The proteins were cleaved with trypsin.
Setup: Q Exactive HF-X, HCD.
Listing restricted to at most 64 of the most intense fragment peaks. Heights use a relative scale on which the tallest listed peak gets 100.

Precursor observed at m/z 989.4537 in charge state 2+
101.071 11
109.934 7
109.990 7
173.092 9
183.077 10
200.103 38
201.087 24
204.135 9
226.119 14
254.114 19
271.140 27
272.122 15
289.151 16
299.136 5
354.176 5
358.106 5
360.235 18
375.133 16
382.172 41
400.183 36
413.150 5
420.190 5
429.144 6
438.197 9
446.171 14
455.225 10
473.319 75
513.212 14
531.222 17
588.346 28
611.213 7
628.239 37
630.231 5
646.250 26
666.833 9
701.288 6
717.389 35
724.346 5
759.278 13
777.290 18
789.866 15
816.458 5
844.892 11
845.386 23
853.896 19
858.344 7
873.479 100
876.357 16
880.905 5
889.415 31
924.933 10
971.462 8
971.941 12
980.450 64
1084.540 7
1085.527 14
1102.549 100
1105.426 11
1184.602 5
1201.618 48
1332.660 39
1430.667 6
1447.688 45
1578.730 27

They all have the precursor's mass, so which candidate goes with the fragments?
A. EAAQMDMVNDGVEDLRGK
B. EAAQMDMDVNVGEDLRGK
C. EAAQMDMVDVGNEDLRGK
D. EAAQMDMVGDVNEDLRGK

EAAQMDMVNDGVEDLRGK, choice A.

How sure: very strong, 99%
Explained peaks: 1102.549 [y10+], 873.479 [y8+], 473.319 [y4+], 980.450 [prec-H2O++], 1201.618 [y11+], 1447.688 [y13+], 382.172 [b4-H2O+], 1332.660 [y12+], 200.103 [int(AQ)], 628.239 [b6-H2O+], 400.183 [b4+], 717.389 [y6+], 889.415 [y16++], 588.346 [y5+], 271.140 [int(AAQ)], 1578.730 [y14+], 646.250 [b6+], 201.087 [b2+], 845.386 [y15-NH3++], 254.114 [b3-H2O+], 853.896 [y15++], 360.235 [y3+], 777.290 [b7+], 531.222 [b5+], 876.357 [b8+], 375.133 [int(QMD)], 272.122 [b3+], 789.866 [y14++], 446.171 [int(AQMD)], 513.212 [b5-H2O+], 1085.527 [y10-NH3+], 759.278 [b7-H2O+], 101.071 [immonium Q], 844.892 [y15-H2O++], 1105.426 [b10+], 183.077 [b2-H2O+], 924.933 [y17++], 173.092 [a2+], 666.833 [y12++], 204.135 [y2+], 858.344 [b8-H2O+], 1084.540 [y10-H2O+], 1430.667 [y13-NH3+], 816.458 [y7+], 724.346 [y13++], 880.905 [y16-NH3++]